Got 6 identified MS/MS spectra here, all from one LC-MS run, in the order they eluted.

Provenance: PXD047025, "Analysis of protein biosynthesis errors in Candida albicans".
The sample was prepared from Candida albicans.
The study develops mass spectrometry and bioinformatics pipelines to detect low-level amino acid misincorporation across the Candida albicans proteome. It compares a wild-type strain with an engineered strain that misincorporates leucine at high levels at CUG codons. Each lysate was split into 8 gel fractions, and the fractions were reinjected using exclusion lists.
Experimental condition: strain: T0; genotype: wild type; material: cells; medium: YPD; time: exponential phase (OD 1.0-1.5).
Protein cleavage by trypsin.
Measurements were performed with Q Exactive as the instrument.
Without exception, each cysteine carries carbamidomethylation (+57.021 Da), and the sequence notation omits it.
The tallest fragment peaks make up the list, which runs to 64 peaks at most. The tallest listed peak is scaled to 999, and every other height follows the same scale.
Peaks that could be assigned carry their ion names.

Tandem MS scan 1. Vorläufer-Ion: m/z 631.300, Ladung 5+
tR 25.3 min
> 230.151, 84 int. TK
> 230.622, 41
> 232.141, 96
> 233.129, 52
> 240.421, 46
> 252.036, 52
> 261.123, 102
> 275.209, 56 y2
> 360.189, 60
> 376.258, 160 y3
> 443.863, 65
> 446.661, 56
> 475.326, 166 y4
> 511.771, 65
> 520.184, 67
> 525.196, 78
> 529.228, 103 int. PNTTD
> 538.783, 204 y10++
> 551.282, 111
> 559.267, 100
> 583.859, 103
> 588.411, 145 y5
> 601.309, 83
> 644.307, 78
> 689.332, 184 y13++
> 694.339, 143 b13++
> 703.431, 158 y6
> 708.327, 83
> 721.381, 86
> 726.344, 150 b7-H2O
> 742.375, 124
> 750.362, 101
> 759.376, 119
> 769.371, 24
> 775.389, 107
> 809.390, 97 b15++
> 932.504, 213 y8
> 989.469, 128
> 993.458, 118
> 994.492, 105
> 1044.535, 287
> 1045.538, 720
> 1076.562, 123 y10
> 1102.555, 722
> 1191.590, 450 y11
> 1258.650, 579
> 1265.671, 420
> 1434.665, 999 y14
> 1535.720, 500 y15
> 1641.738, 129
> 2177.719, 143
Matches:
* SKPNTTDEKDITGETTGGEDGSNDDIVTKK 90%
Elemental formula: C127H210N36O57
Species: Candida albicans
Observed mass: 3151.464 Da

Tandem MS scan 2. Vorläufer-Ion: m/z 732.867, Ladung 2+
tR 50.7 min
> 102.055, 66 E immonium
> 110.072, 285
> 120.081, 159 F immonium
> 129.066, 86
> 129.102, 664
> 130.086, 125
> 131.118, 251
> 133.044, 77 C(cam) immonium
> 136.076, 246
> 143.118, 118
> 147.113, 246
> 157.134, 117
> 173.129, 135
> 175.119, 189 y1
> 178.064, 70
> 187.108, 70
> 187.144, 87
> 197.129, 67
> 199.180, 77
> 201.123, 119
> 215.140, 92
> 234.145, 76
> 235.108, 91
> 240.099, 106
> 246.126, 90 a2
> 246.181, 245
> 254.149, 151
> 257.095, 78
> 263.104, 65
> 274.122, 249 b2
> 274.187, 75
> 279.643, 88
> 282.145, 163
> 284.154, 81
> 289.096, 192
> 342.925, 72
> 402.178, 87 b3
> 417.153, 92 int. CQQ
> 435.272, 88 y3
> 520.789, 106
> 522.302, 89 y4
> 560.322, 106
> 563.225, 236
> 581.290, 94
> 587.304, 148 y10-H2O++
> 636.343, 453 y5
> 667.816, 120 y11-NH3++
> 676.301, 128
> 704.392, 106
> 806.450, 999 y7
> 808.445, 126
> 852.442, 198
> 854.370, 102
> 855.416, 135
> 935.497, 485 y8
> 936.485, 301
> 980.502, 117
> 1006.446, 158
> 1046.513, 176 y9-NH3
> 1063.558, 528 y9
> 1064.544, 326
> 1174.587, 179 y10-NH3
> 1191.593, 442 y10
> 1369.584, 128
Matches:
* ICQQEGINSLFR 99%
Elemental formula: C62H101N19O20S
Species: Candida albicans
Observed mass: 1463.719 Da

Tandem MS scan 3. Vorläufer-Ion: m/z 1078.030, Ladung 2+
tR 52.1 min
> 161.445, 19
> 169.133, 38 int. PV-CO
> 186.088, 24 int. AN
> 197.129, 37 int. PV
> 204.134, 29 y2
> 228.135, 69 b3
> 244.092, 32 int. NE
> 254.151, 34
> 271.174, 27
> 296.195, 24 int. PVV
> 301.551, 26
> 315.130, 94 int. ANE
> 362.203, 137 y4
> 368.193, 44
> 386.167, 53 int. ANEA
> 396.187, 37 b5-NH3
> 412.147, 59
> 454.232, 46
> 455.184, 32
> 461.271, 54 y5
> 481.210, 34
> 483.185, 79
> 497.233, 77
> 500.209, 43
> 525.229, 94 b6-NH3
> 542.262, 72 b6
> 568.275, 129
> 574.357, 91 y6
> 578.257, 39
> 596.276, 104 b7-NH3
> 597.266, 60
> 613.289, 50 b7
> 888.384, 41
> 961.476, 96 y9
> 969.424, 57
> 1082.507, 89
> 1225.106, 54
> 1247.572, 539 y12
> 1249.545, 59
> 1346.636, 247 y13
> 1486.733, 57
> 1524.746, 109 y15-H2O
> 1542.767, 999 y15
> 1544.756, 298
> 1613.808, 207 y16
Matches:
* GGIANEAPVVGNDEEELVGTGK 90%
Elemental formula: C90H147N25O36
Species: Candida albicans
Observed mass: 2154.045 Da

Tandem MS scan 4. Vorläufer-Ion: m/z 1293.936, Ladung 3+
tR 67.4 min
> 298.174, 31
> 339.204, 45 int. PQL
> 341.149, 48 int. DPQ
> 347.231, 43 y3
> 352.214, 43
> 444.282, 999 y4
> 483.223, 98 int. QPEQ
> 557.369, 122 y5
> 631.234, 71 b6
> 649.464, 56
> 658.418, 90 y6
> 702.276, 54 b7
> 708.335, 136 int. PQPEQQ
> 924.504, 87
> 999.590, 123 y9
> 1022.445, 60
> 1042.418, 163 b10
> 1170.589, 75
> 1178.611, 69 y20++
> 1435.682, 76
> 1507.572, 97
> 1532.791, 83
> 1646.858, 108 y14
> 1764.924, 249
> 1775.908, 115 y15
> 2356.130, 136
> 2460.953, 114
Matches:
* SDDQNAADPQPEQQPQLNQEQDEFQNNLTLPISK 90%
Elemental formula: C162H251N47O64
Species: Candida albicans
Observed mass: 3878.786 Da

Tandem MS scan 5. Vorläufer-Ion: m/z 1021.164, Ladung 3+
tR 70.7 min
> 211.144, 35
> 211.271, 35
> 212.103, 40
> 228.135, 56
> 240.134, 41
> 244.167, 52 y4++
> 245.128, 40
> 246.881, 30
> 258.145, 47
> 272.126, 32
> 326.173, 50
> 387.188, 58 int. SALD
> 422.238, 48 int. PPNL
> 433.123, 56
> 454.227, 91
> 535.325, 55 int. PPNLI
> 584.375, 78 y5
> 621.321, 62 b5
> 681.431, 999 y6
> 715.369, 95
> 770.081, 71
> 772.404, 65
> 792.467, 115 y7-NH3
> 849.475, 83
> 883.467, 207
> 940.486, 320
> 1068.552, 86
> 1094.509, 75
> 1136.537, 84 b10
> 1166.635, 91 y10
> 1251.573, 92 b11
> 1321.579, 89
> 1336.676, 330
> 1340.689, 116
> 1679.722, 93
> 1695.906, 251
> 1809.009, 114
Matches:
* TYKEVDESALDVDSDDLDEIQPPNLIK 90%
Elemental formula: C132H209N31O52
Species: Candida albicans
Observed mass: 3060.470 Da

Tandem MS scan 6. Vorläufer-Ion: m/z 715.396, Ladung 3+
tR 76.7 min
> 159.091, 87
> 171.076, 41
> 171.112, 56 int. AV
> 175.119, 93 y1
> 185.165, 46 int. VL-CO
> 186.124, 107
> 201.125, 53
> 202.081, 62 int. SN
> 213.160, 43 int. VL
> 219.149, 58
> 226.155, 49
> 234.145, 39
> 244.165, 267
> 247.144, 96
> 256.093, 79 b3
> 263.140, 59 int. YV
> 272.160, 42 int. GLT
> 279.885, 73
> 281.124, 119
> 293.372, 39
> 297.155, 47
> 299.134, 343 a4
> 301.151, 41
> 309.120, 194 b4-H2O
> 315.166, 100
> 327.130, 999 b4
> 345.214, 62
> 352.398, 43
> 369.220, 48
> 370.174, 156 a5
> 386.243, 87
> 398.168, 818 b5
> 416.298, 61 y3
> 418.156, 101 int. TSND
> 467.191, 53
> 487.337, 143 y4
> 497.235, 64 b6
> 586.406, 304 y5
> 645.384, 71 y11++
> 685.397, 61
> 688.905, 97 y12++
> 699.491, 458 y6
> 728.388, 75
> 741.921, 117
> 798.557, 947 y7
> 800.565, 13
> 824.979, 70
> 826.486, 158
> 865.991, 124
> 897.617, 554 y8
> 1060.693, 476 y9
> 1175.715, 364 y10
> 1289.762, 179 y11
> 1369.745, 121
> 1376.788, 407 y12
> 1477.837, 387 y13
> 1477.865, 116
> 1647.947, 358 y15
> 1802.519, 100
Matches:
* (pyro)-QGSAAVGLTSNDYVVLVALKR 99%
Elemental formula: C95H158N26O30
Species: Candida albicans
Observed mass: 2143.166 Da